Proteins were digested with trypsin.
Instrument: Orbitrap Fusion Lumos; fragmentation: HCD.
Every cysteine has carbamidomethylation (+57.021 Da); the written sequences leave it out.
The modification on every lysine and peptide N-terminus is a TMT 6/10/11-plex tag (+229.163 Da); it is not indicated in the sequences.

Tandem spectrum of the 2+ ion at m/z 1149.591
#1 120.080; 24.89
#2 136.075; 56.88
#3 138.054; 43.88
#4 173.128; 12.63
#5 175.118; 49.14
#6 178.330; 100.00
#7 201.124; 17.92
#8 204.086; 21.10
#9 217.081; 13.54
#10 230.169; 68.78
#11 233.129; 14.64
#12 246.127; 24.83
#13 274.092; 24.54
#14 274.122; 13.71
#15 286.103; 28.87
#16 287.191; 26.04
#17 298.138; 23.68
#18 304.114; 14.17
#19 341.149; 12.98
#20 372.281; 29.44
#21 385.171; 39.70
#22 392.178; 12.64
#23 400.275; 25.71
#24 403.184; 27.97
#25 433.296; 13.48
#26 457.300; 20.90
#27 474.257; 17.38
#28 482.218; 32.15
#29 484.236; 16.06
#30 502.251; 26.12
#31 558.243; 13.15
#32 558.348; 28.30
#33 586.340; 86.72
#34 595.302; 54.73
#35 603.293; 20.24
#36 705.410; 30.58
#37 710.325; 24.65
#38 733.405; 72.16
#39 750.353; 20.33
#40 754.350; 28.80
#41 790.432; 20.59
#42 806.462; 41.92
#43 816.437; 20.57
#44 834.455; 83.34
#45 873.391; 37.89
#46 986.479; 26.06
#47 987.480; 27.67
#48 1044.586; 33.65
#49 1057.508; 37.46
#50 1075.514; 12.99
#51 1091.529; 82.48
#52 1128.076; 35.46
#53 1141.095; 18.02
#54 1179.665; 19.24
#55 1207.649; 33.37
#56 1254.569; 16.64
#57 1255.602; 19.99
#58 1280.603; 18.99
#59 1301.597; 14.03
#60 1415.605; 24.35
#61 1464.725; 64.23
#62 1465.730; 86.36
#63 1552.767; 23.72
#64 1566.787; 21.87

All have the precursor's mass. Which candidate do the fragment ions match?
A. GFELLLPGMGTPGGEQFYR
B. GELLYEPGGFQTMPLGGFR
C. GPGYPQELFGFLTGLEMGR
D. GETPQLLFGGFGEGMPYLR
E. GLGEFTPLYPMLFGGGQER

Choice E, GLGEFTPLYPMLFGGGQER. Count the b and y ions that match: 2 for A, 2 for B, 2 for C, 2 for D and 12 for E.

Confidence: confident
Peak identities: 175.12: y1 | 750.35: y7 | 1091.53: y10 | 1464.73: y13 | 287.19: b1 | 400.28: b2 | 457.30: b3 | 586.34: b4 | 733.41: b5 | 834.46: b6 | 1044.59: b8 | 1207.65: b9 | 816.44: b6-H2O | 372.28: a2 | 558.35: a4 | 705.41: a5 | 806.46: a6 | 1179.67: a9 | 603.29: int(PMLFGG) | 120.08: imm F | 136.08: imm Y | 230.17: whole tag | 1465.73: y13 M+1